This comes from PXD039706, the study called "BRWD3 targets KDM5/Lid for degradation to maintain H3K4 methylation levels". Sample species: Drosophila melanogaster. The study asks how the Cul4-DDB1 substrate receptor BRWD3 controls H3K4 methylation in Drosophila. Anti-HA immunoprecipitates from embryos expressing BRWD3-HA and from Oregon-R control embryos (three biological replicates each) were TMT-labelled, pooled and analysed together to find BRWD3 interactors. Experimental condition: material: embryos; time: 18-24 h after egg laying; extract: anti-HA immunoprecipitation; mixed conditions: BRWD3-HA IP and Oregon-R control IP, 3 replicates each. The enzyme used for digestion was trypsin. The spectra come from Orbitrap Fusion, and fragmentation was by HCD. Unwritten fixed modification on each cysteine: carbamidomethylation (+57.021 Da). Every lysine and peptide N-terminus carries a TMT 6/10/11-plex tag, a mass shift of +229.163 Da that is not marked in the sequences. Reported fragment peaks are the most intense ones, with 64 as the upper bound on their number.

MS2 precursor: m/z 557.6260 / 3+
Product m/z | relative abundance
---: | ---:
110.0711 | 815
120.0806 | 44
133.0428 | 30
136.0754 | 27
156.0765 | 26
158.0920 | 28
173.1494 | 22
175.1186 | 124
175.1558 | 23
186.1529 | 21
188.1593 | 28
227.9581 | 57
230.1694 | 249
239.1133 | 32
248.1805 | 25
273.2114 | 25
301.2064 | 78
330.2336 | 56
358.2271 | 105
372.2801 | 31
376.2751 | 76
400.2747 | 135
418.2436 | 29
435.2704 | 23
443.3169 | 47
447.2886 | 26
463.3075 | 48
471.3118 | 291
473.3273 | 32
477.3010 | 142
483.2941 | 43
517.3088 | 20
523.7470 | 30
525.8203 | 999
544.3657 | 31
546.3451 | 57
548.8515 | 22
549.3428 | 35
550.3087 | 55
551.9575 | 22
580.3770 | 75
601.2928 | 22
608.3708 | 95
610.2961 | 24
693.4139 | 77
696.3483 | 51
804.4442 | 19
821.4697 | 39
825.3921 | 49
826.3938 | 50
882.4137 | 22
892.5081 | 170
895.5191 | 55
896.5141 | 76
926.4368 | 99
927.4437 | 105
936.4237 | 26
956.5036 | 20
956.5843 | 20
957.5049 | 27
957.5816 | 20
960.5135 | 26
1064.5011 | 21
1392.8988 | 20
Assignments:
175.1186	y1
435.2704	y3
696.3483	y5
825.3921	y6
926.4368	y7
301.2064	b1
400.2747	b2
471.3118	b3
608.3708	b4
158.0920	y1-NH3
418.2436	y3-NH3
957.5049	b7-H2O
273.2114	a1
372.2801	a2
443.3169	a3
580.3770	a4
110.0711	imm. H
120.0806	imm. F
133.0428	imm. C(cam)
230.1694	cleaved tag
826.3938	y6 M+1
927.4437	y7 M+1
Peptide call: AVAHHTECTFIR - 99%
Modified residues: only the fixed ones
Formula: C70[13C]4H116N21[15N]O20S
Intensity explained: 48%
Bond coverage: 9 of 11
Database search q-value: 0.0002
Order not shown by the fragments: C8-T9, F10-I11